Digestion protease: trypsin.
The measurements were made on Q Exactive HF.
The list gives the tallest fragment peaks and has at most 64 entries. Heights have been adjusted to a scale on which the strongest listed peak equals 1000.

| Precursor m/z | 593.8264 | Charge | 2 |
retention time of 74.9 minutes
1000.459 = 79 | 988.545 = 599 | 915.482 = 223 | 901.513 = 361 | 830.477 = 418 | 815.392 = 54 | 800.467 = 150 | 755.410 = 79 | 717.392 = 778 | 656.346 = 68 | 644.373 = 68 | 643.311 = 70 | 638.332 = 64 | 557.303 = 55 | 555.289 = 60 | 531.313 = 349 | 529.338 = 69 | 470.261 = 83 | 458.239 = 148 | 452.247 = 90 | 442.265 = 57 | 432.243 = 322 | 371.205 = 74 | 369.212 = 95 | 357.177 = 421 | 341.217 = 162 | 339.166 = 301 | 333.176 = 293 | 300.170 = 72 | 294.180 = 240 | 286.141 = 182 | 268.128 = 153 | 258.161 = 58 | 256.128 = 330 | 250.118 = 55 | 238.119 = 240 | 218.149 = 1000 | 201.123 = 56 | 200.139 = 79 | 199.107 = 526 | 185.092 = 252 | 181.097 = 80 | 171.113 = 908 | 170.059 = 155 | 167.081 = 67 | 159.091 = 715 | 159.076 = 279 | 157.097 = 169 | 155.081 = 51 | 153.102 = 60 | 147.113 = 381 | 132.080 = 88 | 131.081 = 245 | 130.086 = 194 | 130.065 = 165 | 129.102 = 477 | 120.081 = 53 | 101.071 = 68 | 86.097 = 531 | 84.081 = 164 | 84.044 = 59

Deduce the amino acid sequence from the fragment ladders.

With m/z 593.8264 and charge 2+, the precursor has a neutral mass of 1185.638 Da.

Series: y; read from: C-terminus; start: water plus a proton (19.018):
y1 147.113: +128.095 = K
y2 218.149: +71.036 = A
y3 333.176: +115.027 = D
y4 432.243: +99.067 = V
y5 531.313: +99.070 = V
y6 717.392: +186.079 = W
y7 830.477: +113.085 = L/I
y8 901.513: +71.036 = A
y9 988.545: +87.032 = S
Interval from the last y ion to the full peptide (MH+): 198.10 = maybe P + T; order not shown

Beginning at a proton (1.007), read the b ions from the N-terminus:
b2 199.107: +198.100 = maybe P + T; order not shown
b3 286.141: +87.034 = S
b4 357.177: +71.036 = A
b5 470.261: +113.084 = L/I
b6 656.346: +186.085 = W
b7 755.410: +99.064 = V

What the steps support is [198.100]SALWVVDAK; they leave the rest open. I and L are not distinguished.

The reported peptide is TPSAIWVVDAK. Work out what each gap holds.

198.100 Da is TP, whose residues add up to 198.100.
Peptide mass: 1185.639 Da (calculated).

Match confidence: near certain, 99%
Annotated peaks: 84.081 (imm(K-NH3)); 86.097 (imm(L/I)); 129.102 (y1-H2O); 130.086 (y1-NH3); 131.081 (int(SA-CO)); 147.113 (y1); 157.097 (int(PS-CO)); 159.076 (int(SA)); 159.091 (imm(W)); 167.081 (int(PS-H2O)); 171.113 (a2); 181.097 (b2-H2O); 185.092 (int(PS)); 199.107 (b2); 200.139 (y2-H2O); 201.123 (y2-NH3); 218.149 (y2); 238.119 (int(PSA-H2O)); 256.128 (int(PSA)); 268.128 (b3-H2O); 286.141 (b3); 300.170 (int(IW)); 333.176 (y3); 339.166 (b4-H2O); 357.177 (b4); 369.212 (int(PSAI)); 371.205 (int(AIW)); 432.243 (y4); 442.265 (a5); 452.247 (b5-H2O); 458.239 (int(SAIW)); 470.261 (b5); 531.313 (y5); 555.289 (int(PSAIW)); 638.332 (b6-H2O); 656.346 (b6); 717.392 (y6); 755.410 (b7); 830.477 (y7); 901.513 (y8); 988.545 (y9)